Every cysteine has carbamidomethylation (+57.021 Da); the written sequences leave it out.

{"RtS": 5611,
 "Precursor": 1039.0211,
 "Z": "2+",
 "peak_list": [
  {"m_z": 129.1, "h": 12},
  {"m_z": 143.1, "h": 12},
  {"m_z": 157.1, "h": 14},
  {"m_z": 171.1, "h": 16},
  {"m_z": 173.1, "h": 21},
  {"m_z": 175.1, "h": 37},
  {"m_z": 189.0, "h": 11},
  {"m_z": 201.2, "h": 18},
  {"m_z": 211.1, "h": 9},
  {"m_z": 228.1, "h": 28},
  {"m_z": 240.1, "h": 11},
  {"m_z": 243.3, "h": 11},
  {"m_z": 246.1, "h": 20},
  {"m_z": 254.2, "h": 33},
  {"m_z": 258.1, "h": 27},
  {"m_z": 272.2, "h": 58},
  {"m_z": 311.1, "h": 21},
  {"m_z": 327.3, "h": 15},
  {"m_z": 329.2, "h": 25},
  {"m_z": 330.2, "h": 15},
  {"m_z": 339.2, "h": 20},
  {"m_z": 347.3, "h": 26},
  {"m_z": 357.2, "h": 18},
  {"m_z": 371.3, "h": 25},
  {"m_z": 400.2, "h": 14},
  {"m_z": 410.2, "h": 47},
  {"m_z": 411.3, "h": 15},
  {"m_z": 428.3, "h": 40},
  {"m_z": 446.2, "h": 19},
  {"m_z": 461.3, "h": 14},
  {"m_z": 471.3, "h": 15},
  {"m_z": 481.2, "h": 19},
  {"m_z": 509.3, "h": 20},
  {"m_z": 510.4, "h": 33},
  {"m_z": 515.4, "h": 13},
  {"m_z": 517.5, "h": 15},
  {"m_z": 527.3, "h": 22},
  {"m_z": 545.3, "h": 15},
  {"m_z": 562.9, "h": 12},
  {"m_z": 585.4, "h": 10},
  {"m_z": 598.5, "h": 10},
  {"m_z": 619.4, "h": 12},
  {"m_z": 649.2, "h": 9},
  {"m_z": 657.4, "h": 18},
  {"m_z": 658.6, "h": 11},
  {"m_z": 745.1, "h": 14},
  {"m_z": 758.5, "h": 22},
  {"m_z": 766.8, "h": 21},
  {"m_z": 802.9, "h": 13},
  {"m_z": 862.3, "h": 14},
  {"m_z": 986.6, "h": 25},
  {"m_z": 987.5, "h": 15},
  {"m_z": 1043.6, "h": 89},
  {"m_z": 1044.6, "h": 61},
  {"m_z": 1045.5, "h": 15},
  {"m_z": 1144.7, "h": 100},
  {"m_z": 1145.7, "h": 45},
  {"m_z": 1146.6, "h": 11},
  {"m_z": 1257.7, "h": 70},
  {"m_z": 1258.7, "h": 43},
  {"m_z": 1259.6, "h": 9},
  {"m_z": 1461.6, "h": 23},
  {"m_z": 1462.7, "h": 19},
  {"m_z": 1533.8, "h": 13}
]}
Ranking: {"TSTVGVAGFLTGGGNTFYTAR": "almost certain"}
Modifications: none | Calculated monoisotopic mass: 2076.0276 Da | Intensity explained: 54% | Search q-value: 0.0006 | From protein: FAD-binding PCMH-type domain-containing protein (FOXG_08948, A0A0J9V8S8) | Location: 154-174 | Organism: Fusarium oxysporum | Precursor neutral mass: 2076.028 Da | Order not fixed by the main ion series: T1-S2, T3-G5, A7-F9, G13-N15, T19-A20
Peak assignments:
m/z 171.1: b2-H2O+
m/z 175.1: y1+
m/z 189.0: b2+
m/z 272.2: b3-H2O+
m/z 347.3: y3+
m/z 371.3: b4-H2O+
m/z 428.3: b5-H2O+
m/z 446.2: b5+
m/z 510.4: y4+
m/z 517.5: a6+
m/z 527.3: b6-H2O+
m/z 545.3: b6+
m/z 598.5: b7-H2O+
m/z 657.4: y5+
m/z 758.5: y6+
m/z 986.6: y9+
m/z 987.5: y9+ 13C
m/z 1043.6: y10+
m/z 1044.6: y10+ 13C
m/z 1144.7: y11+
m/z 1145.7: y11+ 13C
m/z 1257.7: y12+
m/z 1258.7: y12+ 13C

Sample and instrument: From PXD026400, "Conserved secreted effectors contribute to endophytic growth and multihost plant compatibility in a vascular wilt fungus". Species of origin: Fusarium oxysporum f. sp. lycopersici 4287. The sample: strain: 4287; extract: secreted proteins, 3 kDa cutoff concentrate, in-gel trypsin digest. The proteins were cleaved with trypsin. Analysis was carried out on LTQ Orbitrap Elite. Fragment m/z values are accurate only to about 0.5.